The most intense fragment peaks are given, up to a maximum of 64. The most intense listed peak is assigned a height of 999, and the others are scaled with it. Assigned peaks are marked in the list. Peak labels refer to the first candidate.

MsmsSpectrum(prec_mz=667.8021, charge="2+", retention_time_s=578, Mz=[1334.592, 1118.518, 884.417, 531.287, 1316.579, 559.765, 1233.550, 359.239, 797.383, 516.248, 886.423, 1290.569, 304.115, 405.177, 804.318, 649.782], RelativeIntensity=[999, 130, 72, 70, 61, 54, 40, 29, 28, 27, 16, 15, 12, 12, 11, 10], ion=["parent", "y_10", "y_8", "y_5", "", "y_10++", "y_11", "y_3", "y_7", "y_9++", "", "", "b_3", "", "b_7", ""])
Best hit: TDSFSEHGDLAR - 99%
Mods: none
Elemental formula: C55H83N17O22
Monoisotopic mass: 1333.5899 Da
Precursor mass error: -0.2 ppm
Share of listed intensity explained: 93%
Cleavages seen: 7 of 11
Protein: Outer membrane autotransporter barrel domain protein (Amuc_1114, B2UR55)
Location: 1236-1247
Taxon: Akkermansia muciniphila
Neutral mass: 1333.590 Da

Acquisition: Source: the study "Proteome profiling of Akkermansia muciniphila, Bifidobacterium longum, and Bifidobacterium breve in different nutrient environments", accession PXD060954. Sample organism: Akkermansia muciniphila ATCC BAA-835. Recorded for this sample: strain: ATCC BAA-835; treatment: monoculture; medium: BHI base medium; material: cell pellet; time: 24 h. Digestion: trypsin. The peptides were measured on timsTOF Pro.